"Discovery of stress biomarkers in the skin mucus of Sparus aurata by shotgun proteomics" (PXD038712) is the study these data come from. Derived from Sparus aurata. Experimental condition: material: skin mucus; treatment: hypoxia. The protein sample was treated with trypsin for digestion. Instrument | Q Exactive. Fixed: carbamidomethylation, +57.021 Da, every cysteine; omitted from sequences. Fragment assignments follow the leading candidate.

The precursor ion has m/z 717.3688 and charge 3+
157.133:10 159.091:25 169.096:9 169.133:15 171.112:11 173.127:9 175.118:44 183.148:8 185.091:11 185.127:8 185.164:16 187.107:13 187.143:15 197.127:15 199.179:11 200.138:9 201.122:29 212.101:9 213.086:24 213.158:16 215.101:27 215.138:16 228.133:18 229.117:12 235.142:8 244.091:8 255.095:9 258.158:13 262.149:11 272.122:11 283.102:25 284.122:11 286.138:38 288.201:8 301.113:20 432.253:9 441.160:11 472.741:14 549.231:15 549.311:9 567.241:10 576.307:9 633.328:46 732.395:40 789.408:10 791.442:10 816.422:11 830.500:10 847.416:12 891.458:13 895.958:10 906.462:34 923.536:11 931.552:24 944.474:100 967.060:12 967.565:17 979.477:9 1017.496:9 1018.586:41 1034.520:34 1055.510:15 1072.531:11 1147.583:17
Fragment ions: 175.118: y1 +R; 262.149: y2 +S; 432.253: y4 +GL; 576.307: y6 +GS; 633.328: y7 +G; 732.395: y8 +V; 847.416: y9 +D; 944.474: y10 +P; 472.741: y10^2; 1072.531: y11 +Q; 272.122: b3 +AAE; 816.422: b9; 979.477: b10 +Y; 1055.510: y11-NH3; 228.133: internal GGI
Potential peptides:
#1 AAELGFGGIYVQPDVGGSGLSR [0.99]
Molecular formula: C95H148N26O31 | Error: +1.9 ppm | Matched intensity: 32% | Cleavages seen: 12 of 21 | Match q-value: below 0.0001 | Precursor neutral mass: 2149.085 Da | Order not fixed by the main ion series: A1-E3, L4-I9, G17-S18, G19-L20